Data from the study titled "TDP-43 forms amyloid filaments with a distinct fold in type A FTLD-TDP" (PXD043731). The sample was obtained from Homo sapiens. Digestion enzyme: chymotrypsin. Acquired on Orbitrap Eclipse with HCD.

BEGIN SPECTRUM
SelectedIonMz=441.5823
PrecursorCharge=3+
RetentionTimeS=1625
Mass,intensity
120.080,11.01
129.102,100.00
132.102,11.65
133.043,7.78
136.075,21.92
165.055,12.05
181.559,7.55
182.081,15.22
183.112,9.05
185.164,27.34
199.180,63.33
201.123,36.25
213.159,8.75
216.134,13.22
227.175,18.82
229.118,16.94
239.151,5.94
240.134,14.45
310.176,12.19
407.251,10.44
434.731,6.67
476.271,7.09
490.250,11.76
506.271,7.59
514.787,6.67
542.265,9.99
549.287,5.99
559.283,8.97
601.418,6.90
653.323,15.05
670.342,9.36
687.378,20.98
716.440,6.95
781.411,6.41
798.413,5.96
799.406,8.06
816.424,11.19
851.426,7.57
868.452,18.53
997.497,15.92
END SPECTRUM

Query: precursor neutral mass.
Neutral mass = 3 × (m/z − 1.00728) = 1321.725 Da.

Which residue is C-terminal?
Tyrosine, written Y.

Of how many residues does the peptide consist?
11 residues.

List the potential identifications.
LLVESKTNQKY
Confidence in the match: 99%

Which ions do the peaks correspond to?
| m/z | ion |
|---|---|
| 136.08 | immonium Y |
| 182.08 | y1 |
| 199.18 | a2 |
| 227.18 | b2 |
| 310.18 | y2 |
| 434.73 | y7++ |
| 490.25 | y8-H2O++ |
| 653.32 | y5 |
| 781.41 | y6 |
| 851.43 | y7-NH3 |
| 868.45 | y7 |
| 997.50 | y8 |

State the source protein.
von Willebrand factor A domain-containing protein 8 (VWA8, A3KMH1), residues 1281 to 1291.